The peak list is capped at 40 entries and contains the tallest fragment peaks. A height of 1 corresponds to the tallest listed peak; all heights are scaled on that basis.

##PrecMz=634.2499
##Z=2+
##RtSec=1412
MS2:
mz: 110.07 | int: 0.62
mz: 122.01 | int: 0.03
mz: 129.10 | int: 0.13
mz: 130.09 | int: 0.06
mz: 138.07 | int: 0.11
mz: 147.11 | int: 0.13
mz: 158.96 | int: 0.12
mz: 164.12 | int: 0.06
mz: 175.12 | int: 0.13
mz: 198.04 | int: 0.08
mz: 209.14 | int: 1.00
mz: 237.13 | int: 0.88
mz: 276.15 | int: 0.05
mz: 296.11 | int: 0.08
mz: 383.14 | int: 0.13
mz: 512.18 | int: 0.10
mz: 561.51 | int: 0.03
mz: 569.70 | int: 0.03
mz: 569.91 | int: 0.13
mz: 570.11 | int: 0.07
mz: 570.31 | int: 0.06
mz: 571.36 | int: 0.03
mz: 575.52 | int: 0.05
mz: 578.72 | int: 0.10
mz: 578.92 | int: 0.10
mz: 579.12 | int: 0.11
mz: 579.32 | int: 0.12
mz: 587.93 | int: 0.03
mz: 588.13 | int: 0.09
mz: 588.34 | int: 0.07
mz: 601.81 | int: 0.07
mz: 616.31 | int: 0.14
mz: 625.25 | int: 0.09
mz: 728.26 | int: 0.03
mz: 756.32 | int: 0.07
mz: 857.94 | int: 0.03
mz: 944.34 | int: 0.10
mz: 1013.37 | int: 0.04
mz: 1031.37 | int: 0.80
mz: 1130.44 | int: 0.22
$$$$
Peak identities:
m/z 110.07: imm H
m/z 129.10: y1-H2O
m/z 130.09: y1-NH3
m/z 147.11: y1
m/z 209.14: a2
m/z 237.13: b2
m/z 296.11: y2
m/z 383.14: y3
m/z 512.18: y4
m/z 625.25: parent-H2O++
m/z 728.26: y6
m/z 756.32: b7
m/z 944.34: y8
m/z 1013.37: y9-H2O
m/z 1031.37: y9
m/z 1130.44: y10
Proposed sequence: HVSSETDESC(mmts)K - 0.99
PTMs: methylthio (MMTS) blocking on C10; Calculated mass: 1266.4857 Da; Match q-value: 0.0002; Protein: Regulation of nuclear pre-mRNA domain-containing protein 1A (RPRD1A, Q96P16); Location: 91-101; Species: Homo sapiens; Neutral mass: 1266.485 Da

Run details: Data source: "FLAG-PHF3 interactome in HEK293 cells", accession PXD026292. Organism(s): Homo sapiens. The protein sample was treated with trypsin for digestion. Spectra were recorded on Q Exactive using HCD fragmentation.